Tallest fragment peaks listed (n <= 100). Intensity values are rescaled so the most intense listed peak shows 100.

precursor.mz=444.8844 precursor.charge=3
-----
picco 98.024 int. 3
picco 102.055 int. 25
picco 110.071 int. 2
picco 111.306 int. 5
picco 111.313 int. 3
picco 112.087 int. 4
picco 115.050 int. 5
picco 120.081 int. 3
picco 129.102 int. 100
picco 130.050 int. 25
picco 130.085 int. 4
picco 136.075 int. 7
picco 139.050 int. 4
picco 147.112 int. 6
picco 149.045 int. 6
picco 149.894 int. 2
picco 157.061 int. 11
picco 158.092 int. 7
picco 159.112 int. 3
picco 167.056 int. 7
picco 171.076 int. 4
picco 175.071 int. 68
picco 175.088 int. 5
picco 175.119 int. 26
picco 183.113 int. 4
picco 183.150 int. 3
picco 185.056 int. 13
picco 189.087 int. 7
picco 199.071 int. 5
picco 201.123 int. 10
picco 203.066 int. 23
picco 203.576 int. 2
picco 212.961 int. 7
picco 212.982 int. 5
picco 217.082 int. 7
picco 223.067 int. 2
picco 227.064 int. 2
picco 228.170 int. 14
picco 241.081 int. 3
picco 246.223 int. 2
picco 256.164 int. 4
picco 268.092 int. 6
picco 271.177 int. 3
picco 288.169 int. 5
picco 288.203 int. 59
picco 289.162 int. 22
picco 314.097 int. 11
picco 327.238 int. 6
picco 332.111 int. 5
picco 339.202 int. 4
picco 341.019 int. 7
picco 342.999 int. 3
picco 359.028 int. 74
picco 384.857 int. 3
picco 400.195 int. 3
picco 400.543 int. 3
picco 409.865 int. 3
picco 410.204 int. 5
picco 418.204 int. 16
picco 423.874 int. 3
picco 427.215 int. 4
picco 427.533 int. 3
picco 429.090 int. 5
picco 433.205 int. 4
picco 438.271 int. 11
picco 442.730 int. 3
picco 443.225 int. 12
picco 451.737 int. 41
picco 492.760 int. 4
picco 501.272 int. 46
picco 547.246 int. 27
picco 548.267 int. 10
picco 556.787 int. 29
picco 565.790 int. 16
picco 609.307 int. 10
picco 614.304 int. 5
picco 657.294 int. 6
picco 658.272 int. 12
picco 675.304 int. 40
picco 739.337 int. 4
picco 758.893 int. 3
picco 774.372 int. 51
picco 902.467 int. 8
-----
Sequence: DSEVKVQEENR (confidence 99%)
Molecular formula: C53H89N17O23
Precursor error: -0.3 ppm
Share of listed intensity explained: 54%
Backbone bonds with an ion: 10 of 10
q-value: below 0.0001
Protein's organism: Bos taurus
Observed mass: 1331.631 Da
Peak labels:
immonium E: 102.055
immonium R-NH3: 112.087
y(1)-NH3+: 158.092
a(2)+: 175.071
y(1)+: 175.119
b(2)-H2O+: 185.056
internal-SE-CO: 189.087
internal-SE-H2O: 199.071
b(2)+: 203.066
internal-SE: 217.082
internal-VK: 228.170
y(2)+: 289.162
b(3)-H2O+: 314.097
internal-VKV: 327.238
b(3)+: 332.111
y(3)-H2O+: 400.195
y(3)+: 418.204
y(7)-H2O++: 442.730
y(7)-NH3++: 443.225
y(7)++: 451.737
y(8)-NH3++: 492.760
y(8)++: 501.272
y(4)+: 547.246
y(9)-H2O++: 556.787
y(9)++: 565.790
y(10)++: 609.307
y(5)-H2O+: 657.294
y(5)-NH3+: 658.272
y(5)+: 675.304
y(6)+: 774.372
y(7)+: 902.467

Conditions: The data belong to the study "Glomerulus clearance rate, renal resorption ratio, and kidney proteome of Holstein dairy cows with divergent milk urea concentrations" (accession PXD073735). The sample was prepared from Bos taurus. Recorded for this sample: strain: German Holstein; material: kidney cortex and medulla; medium: total mixed ration, 15% crude protein. Proteins were proteolysed with trypsin. Analysis was carried out on Q Exactive HF.